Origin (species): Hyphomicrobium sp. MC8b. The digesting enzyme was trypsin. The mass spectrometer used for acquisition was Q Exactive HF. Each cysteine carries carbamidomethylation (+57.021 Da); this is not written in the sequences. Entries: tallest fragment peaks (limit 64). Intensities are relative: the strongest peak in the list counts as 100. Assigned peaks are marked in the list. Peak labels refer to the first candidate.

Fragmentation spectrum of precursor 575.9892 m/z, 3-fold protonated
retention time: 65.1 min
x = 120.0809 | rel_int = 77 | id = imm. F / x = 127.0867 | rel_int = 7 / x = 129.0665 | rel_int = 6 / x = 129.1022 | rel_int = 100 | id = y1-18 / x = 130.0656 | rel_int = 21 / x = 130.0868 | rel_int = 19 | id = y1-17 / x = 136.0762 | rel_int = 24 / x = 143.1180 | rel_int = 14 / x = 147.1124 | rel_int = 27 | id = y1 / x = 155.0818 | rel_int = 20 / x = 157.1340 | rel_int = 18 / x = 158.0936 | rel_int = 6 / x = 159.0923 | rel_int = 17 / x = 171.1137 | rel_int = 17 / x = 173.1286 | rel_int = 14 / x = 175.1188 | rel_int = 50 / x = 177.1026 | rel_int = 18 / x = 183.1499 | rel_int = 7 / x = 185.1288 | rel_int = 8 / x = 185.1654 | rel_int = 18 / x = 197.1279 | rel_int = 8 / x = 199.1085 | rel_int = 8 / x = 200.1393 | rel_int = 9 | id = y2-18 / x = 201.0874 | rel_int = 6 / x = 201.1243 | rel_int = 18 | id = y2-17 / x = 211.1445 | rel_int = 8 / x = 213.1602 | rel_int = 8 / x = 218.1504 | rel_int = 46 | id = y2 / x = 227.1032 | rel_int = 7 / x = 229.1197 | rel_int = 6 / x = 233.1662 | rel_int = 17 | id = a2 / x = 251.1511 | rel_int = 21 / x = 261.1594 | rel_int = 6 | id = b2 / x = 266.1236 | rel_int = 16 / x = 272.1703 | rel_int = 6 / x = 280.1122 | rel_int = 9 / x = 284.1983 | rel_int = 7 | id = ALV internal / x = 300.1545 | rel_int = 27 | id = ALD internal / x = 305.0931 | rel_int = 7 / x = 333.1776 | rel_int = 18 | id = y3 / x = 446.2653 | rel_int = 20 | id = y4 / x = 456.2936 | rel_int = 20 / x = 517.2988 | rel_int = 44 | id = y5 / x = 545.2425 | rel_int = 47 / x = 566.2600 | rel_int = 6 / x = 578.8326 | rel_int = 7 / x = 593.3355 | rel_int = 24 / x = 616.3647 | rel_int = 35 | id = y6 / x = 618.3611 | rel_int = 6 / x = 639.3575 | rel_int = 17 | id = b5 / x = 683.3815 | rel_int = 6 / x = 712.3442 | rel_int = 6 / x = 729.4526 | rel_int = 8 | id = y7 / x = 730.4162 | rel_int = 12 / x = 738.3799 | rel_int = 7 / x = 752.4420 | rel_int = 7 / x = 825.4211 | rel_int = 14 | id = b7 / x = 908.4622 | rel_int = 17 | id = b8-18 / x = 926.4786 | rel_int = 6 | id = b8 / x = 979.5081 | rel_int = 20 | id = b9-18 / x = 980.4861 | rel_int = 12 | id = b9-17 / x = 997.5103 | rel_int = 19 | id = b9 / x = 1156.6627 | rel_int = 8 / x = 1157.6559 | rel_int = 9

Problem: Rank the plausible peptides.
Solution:
#1 IFLHQADTALVALDAK	firm

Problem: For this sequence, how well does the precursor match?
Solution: The calculated m/z equals 575.9893; accordingly, the error equals -0.2 ppm.